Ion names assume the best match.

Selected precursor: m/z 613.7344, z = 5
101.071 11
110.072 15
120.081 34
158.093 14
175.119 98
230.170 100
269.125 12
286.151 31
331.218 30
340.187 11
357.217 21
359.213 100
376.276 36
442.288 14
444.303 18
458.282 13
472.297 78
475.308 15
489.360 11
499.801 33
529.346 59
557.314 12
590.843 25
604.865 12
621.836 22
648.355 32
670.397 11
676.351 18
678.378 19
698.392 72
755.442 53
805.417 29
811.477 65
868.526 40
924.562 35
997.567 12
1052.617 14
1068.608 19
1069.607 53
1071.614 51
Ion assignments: y1 +K(tmt) at 376.276; y2 +I at 489.360; y5^2+ +RTH at 442.288; y6^2+ +D at 499.801; y7^2+ +D at 557.314; y8^2+ +E at 621.836; y9^2+ +L at 678.378; b2 +(tmt)-ID at 458.282; b3 +W(diox) at 676.351; b5^2+ +FK(tmt) at 590.843; b6^2+ +D at 648.355; imm. H at 110.072; imm. F at 120.081; whole tag at 230.170
Putative peptide: (tmt)-IDW(diox)FK(tmt)DEADVLEDDRTHIK(tmt) - 0.90
Modified residues: a TMT 6/10/11-plex tag on the N-terminus, dioxidation on W3, a TMT 6/10/11-plex tag on K5 and a TMT 6/10/11-plex tag on K19; Monoisotopic mass: 3063.6122 Da; Bond coverage: 11 of 18; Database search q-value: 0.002; Neutral mass: 3063.636 Da

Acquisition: Species sampled: Mus musculus. The sample: strain: C57BL/6 background; material: tibialis anterior muscle; health: mixed: healthy and Duchenne muscular dystrophy models; time: 16 weeks of age; multiplexed genotypes: wild type, mdx, mdx52 (3 mice each); fraction: IEF fraction 45. Cleavage enzyme: trypsin. MS instrument: Q Exactive | fragmentation: HCD.